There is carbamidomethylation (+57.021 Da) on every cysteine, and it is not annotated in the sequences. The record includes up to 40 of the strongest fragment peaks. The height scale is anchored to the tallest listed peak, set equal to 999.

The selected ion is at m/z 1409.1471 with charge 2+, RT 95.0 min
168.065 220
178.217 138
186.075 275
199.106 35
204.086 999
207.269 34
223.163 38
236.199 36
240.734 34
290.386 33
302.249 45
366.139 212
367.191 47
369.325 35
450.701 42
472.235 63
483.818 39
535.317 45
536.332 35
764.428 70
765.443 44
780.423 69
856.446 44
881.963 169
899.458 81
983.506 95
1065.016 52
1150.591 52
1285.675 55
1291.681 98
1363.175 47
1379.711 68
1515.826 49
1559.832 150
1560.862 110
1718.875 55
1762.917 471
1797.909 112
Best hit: TPSVSPN(+1257.45)ITQLFQK
Probability correct: 0.90
Molecular formula: C118H193N21O57; Theoretical neutral mass: 2816.2849 Da; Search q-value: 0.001; Protein match: Retinal-specific phospholipid-transporting ATPase ABCA4 (ABCA4, P78363); Protein's organism: Homo sapiens; Precursor neutral mass: 2816.280 Da
Peak annotations: 168.065: HexNAc-2H2O, 186.075: HexNAc-H2O, 199.106: b2, 204.086: HexNAc, 366.139: HexHexNAc, 367.191: b4-H2O, 472.235: b5, 535.317: y4, 764.428: y6, 780.423: Y0++, 881.963: Y1++, 983.506: Y2++, 1285.675: b12, 1559.832: Y0, 1762.917: Y1

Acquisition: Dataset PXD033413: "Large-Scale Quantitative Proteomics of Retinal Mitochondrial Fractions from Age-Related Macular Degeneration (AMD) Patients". Organism(s): Homo sapiens. Experimental condition: material: retinal pigment epithelium, organelle-enriched fraction; clinical group: early AMD (Minnesota Grading System stage 2). Proteins were proteolysed with trypsin. Which instrument? Orbitrap Fusion Lumos.